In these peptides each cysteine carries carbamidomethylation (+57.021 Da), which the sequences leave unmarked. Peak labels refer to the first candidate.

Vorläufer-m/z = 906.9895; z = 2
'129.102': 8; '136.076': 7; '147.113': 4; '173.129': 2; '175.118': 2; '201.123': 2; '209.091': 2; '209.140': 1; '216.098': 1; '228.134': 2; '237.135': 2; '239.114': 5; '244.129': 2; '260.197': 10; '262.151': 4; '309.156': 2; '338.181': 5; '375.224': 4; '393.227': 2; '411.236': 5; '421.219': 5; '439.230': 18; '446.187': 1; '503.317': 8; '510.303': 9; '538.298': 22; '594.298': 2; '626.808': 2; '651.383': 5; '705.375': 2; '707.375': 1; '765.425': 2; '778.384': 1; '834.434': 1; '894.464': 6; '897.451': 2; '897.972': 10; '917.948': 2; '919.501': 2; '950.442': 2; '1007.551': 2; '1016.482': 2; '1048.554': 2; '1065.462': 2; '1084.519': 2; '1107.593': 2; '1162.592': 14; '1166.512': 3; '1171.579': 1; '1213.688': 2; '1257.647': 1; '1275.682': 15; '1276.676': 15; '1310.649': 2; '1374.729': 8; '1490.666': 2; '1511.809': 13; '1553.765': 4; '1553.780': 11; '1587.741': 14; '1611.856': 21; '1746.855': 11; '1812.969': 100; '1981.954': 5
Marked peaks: y(1) +K = 147.11; y(2) +L = 260.20; y(3) +D = 375.22; y(4) +K = 503.32; y(6) +SD = 705.38; y(8) +LT = 919.50; y(9) +E = 1048.55; y(10) +N = 1162.59; y(11) +L = 1275.68; y(13) +HV = 1511.81; b(2) +SL = 201.12; b(4) +TH = 439.23; b(5) +V = 538.30; b(6) +L = 651.38; b(7) +N = 765.43; b(8) +E = 894.46; b(9) +L = 1007.55; b(12) +TSD = 1310.65; b(14) +KD = 1553.78; y(1)-18 = 129.10; b(4)-18 = 421.22; a(2) = 173.13; a(4) = 411.24; a(5) = 510.30; prec-18(2+) = 897.97; prec = 1812.97; internal THV = 338.18; internal SDKD = 446.19; y(11)+i = 1276.68
Potential peptides:
- SLTHVLNELTSDKDLK (99%)
Elemental formula: C78H133N21O28 | Calculated monoisotopic mass: 1811.9629 Da | Precursor error: +0.9 ppm | Source protein: All-trans-retinol 13,14-reductase (NEMVEDRAFT_v1g183264, A7RY06) | Residues: 259-274 | Taxon: Nematostella vectensis | Precursor neutral mass: 1811.964 Da

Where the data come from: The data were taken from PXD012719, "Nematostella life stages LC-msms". Sample origin: Nematostella vectensis. Digestion enzyme: trypsin. MS used: Q Exactive. Fragment peaks have been charge-reduced to 1+ wherever their charge could be determined.